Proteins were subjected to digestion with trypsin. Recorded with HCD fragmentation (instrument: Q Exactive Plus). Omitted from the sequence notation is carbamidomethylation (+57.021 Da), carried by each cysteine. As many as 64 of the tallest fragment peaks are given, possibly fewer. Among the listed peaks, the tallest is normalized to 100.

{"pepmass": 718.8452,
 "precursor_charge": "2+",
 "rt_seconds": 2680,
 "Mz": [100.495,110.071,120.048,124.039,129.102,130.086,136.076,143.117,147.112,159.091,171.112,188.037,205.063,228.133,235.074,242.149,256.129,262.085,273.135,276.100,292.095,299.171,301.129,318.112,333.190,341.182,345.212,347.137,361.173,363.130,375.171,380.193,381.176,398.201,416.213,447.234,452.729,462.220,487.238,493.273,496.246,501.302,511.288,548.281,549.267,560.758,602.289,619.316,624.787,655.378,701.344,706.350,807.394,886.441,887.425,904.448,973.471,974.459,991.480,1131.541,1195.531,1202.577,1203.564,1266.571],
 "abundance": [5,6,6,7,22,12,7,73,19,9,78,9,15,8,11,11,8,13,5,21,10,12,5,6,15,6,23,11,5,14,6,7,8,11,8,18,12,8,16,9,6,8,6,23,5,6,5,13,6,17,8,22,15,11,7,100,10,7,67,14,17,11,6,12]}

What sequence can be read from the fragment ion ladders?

The precursor ion (m/z 718.8452, charge 2+) has a neutral mass of 1435.676 Da.

y series | from C-terminus | start H2O + H+ (19.018):
y1 147.112: +128.094 = K
y2 333.190: +186.078 = W
y3 447.234: +114.044 = N
y4 548.281: +101.047 = T
y5 619.316: +71.035 = A
y6 706.350: +87.034 = S
y7 807.394: +101.044 = T
y8 904.448: +97.054 = P
y9 991.480: +87.032 = S
y11 1195.531: +204.051 = a gap that fits G + M(+15.99) (order open)
y12 1266.571: +71.040 = A
Interval from the last y ion to the full peptide (MH+): 170.11 = a gap that fits A + V, or G + L/I (order open)

Here is the b series, read from the N-terminus and starting from a proton (1.007):
b2 171.112: +170.105 = a gap that fits A + V, or G + L/I (order open)
b3 242.149: +71.037 = A
b4 299.171: +57.022 = G

The complement of y 991.480 lies 147.04 from b 299.171: M(+15.99)

So far the sequence reads {170.105}AGM[Oxidation]SPTSATNWK, with masses in place of the unread parts.

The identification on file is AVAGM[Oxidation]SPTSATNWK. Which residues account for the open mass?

AV weighs 170.106, for the gap of 170.105.
Calculated mass 1435.677 Da; observed 1435.676 Da.

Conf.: confident
Explained peaks: {"147.112": "y1", "333.190": "y2", "447.234": "y3", "548.281": "y4", "619.316": "y5", "706.350": "y6", "807.394": "y7", "904.448": "y8", "452.729": "y8²⁺", "991.480": "y9", "496.246": "y9²⁺", "1195.531": "y11", "1266.571": "y12", "171.112": "b2", "242.149": "b3", "299.171": "b4", "129.102": "y1-H2O", "130.086": "y1-NH3", "602.289": "y5-NH3", "886.441": "y8-H2O", "887.425": "y8-NH3", "973.471": "y9-H2O", "974.459": "y9-NH3", "487.238": "y9-H2O²⁺", "560.758": "y10-H2O²⁺", "1131.541": "y11-CH4SO", "1202.577": "y12-CH4SO", "624.787": "y12-H2O²⁺", "143.117": "a2", "205.063": "int(GM[Oxidation])", "228.133": "int(VAG)", "235.074": "int(M[Oxidation]S)", "273.135": "int(NW-CO)", "276.100": "int(AGM[Oxidation])", "292.095": "int(GM[Oxidation]S)", "301.129": "int(NW)", "361.173": "int(TSAT)", "363.130": "int(AGM[Oxidation]S)", "375.171": "int(VAGM[Oxidation])", "159.091": "Imm-W"}